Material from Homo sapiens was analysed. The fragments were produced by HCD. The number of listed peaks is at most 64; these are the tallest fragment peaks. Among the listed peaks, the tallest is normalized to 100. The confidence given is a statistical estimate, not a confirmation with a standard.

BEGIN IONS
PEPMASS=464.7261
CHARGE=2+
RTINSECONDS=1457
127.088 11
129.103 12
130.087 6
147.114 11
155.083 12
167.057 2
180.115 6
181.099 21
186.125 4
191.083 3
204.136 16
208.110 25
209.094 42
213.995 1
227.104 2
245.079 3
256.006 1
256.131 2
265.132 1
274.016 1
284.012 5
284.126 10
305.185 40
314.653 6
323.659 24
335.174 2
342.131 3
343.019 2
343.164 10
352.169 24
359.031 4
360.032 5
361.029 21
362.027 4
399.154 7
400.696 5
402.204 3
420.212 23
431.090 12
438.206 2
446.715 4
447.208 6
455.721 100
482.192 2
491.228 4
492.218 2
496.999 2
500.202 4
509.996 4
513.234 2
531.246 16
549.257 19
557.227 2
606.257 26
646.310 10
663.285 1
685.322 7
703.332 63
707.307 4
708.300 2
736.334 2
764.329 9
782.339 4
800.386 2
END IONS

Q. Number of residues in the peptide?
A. 9 amino acid residues.

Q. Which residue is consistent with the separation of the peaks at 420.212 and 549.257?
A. Subtraction gives 129.045, which matches the residue mass of glutamate (E) (129.043).

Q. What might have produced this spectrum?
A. QPGPEDTGK
P(correct): 0.99

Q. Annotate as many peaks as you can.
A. int. PG-CO (127.088) | y1-H2O (129.103) | y1-NH3 (130.087) | y1 (147.114) | int. PG (155.083) | y2-H2O (186.125) | y2 (204.136) | b2-H2O (208.110) | b2-NH3 (209.094) | int. PE (227.104) | int. ED (245.079) | b3-H2O (265.132) | int. GPE (284.126) | y3 (305.185) | y6-H2O++ (314.653) | y6++ (323.659) | int. PED (342.131) | y7-H2O++ (343.164) | y7++ (352.169) | int. GPED (399.154) | y8++ (400.696) | y4-H2O (402.204) | y4 (420.212) | p-H2O++ (455.721) | b5-H2O (491.228) | b5-NH3 (492.218) | int. PEDTG (500.202) | y5-H2O (531.246) | y5 (549.257) | b6-H2O (606.257) | y6 (646.310) | y7-H2O (685.322) | y7 (703.332) | b7-H2O (707.307) | b8-H2O (764.329) | b8 (782.339) | y8 (800.386)

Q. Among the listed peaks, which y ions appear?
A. y1, y2, y3, y4, y5, y6, y7 and y8.